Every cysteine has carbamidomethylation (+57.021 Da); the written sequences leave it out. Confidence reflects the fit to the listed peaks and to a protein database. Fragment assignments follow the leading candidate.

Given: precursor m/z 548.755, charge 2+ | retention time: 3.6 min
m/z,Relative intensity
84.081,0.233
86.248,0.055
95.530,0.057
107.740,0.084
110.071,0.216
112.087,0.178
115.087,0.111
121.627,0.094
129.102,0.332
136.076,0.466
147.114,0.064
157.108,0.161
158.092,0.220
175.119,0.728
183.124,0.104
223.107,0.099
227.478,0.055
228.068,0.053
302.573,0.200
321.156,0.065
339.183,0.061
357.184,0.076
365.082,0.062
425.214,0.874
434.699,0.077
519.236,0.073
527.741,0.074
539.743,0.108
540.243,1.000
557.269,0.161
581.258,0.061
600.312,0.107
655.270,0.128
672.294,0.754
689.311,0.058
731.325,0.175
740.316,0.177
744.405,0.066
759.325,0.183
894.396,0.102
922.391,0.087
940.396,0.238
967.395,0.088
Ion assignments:
ion	m/z
y_4	540.24
y_3	425.21
b_6	672.29
y_1	175.12
Imm-Y	136.08
y_8	940.40
y_1-NH3	158.09
b_7	759.33
Imm-R-NH3	112.09
y_6	740.32
b_5	557.27
y_1-H2O	157.11
b_6-NH3	655.27
precursor-H2O++	539.74
a_8	894.40
b_8	922.39
b_3	357.18
y_2-NH3	321.16
b_3-H2O	339.18
Match: RAEAEDSYR, almost certain, 99%
Formula: C44H69N15O18; Matched intensity: 69%; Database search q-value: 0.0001; Organism: Aspergillus brasiliensis

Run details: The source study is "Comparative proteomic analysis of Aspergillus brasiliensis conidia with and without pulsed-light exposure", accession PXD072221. The material is from Aspergillus brasiliensis CBS 101740. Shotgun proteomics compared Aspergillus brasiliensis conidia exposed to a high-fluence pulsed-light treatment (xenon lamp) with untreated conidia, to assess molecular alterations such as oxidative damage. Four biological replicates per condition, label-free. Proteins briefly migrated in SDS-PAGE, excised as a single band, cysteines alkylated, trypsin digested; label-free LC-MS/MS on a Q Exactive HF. Proteolytic enzyme: trypsin. Spectra from Q Exactive HF.